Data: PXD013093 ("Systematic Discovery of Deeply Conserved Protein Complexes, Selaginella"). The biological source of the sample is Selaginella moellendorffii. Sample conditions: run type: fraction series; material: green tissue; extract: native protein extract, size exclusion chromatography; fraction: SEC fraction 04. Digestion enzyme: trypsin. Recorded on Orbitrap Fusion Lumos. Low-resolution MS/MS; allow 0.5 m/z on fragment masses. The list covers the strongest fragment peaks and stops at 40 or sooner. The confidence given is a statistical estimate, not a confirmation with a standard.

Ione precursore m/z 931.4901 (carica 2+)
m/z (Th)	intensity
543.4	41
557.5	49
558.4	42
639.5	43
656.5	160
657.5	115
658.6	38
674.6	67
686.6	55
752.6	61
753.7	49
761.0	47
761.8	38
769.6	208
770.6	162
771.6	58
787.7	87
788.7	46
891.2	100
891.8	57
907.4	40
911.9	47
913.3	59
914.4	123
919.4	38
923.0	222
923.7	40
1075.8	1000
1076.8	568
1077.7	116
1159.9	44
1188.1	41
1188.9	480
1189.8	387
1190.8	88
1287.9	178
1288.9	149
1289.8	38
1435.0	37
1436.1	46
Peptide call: LTVNFVLPSEVAMNAEK (very likely)
Mods: none
Precursor mass error: +0.1 ppm
Backbone bonds with an ion: 5 of 16
Protein's organism: Selaginella moellendorffii
Residues whose order the peaks leave open: L1-N4, P8-S9, E10-K17
Assignments:
  557.5 b5-H2O
  656.5 b6-H2O
  674.6 b6
  769.6 b7-H2O
  787.7 b7
  788.7 b7 isotope
  891.8 y8
  923.0 precursor-H2O 2+
  1075.8 y10
  1076.8 y10 isotope
  1188.9 y11
  1189.8 y11 isotope
  1287.9 y12
  1288.9 y12 isotope
  1435.0 y13